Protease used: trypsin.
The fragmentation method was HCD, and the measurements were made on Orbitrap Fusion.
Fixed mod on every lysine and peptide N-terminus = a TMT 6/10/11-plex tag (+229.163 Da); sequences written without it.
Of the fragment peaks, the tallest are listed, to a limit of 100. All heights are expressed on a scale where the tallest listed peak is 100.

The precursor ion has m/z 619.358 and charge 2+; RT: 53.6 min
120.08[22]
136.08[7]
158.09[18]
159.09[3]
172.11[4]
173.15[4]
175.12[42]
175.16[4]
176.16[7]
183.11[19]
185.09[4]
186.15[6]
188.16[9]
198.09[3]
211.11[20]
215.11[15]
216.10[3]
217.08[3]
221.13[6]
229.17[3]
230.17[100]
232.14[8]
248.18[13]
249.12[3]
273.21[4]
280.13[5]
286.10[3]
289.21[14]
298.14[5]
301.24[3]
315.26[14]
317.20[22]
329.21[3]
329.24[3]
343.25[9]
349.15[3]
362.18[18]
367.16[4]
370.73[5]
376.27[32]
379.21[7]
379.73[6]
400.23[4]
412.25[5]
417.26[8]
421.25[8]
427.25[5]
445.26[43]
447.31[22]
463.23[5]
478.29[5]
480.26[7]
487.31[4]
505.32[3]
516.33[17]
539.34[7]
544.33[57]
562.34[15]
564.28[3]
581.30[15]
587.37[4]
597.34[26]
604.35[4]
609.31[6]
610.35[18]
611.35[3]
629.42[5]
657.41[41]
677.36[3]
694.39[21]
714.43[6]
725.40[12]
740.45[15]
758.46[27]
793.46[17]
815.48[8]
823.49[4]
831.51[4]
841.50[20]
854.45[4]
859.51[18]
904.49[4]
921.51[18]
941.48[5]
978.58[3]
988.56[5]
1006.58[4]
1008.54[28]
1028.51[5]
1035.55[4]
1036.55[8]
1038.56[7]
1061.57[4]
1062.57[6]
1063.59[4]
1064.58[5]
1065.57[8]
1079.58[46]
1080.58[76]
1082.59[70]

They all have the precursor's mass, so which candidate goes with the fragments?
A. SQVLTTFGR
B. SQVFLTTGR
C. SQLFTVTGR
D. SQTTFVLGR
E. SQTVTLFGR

Option A, SQVLTTFGR. Tally of matched b and y ions: 16 for A, 10 for B, 8 for C, 8 for D and 10 for E.

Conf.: 99%
Peak annotations: 175.12 = y1, 232.14 = y2, 379.21 = y3, 480.26 = y4, 581.30 = y5, 694.39 = y6, 793.46 = y7, 921.51 = y8, 317.20 = b1, 445.26 = b2, 544.33 = b3, 657.41 = b4, 758.46 = b5, 859.51 = b6, 1006.58 = b7, 1063.59 = b8, 158.09 = y1-NH3, 215.11 = y2-NH3, 362.18 = y3-NH3, 463.23 = y4-NH3, 564.28 = y5-NH3, 677.36 = y6-NH3, 904.49 = y8-NH3, 427.25 = b2-H2O, 740.45 = b5-H2O, 841.50 = b6-H2O, 988.56 = b7-H2O, 289.21 = a1, 417.26 = a2, 516.33 = a3, 629.42 = a4, 831.51 = a6, 978.58 = a7, 610.35 = prec-H2O++, 221.13 = internal TF-CO, 249.12 = internal TF, 120.08 = F immonium, 230.17 = whole tag